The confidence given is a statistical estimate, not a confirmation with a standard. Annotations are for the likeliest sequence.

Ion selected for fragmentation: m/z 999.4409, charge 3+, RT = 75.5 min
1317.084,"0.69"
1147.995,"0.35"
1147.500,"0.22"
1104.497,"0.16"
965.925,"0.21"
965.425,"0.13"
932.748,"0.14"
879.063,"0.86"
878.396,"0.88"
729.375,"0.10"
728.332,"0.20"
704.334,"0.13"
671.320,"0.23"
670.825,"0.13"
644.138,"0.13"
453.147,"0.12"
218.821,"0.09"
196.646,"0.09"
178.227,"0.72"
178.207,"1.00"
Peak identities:
670.825: y12++
728.332: y13++
965.425: y17++
1147.500: y20++
1317.084: y22++
878.396: y22+++
932.748: y23+++
704.334: internal-PK[+114.0429]SYN
965.925: y17++ isotope
1147.995: y20++ isotope
Suggested sequence: [+42.0106]-SAYPK[+114.0429]SYNPFDDDGEDEGARPAPWR
Est. probability: 0.60
Could also be: none found
Measured neutral mass: 2995.301 Da

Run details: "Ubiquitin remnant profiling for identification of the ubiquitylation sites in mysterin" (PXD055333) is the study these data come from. The sample was obtained from Homo sapiens. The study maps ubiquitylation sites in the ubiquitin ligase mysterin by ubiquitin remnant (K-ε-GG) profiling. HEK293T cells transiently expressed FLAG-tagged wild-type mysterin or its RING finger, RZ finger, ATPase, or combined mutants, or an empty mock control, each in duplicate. Conditions of this sample: strain: HEK293T; material: cells; genotype: mysterin RING finger mutant (H4014N) overexpression; extract: K-ε-GG ubiquitin remnant peptide enrichment. The digest was prepared with trypsin. Measured on Orbitrap Fusion Lumos (HCD).